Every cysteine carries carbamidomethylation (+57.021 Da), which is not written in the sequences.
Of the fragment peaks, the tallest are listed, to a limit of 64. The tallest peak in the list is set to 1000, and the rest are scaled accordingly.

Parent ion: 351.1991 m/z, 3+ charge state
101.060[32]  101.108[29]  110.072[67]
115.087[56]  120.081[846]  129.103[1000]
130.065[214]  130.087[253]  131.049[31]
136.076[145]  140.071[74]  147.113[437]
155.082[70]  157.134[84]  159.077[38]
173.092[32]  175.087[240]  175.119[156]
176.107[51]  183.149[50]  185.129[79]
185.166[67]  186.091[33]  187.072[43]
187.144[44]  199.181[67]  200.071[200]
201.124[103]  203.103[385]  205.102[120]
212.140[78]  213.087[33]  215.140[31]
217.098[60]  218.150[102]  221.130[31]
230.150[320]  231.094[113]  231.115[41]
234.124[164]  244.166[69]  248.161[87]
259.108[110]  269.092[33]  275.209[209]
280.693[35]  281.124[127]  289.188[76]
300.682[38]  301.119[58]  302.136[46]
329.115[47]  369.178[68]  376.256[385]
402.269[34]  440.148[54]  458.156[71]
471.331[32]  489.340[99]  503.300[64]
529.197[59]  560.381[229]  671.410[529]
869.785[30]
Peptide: NFTEALTKK 0.99
Modified residues: none | Elemental formula: C47H78N12O15 | Calculated mass: 1050.5710 Da | Error: +4.3 ppm | Matched intensity: 50% | Bonds covered: 5 of 8 | Protein match: Isochorismatase family protein (FUT82_04275, A0A0B7GSU1) | Observed mass: 1050.575 Da
Explained peaks: y1-H2O 129.103; imm F 120.081; y6-H2O 671.410; y1 147.113; y3 376.256; y1-NH3 130.087; y5 560.381; y2 275.209; a2 234.124; y4 489.340; internal TEA 302.136; y5++ 280.693; y4-H2O 471.331; imm K 101.108

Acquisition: Recorded for this sample: material: cell pellet. Digestion of the proteins employed trypsin. MS instrument: Q Exactive.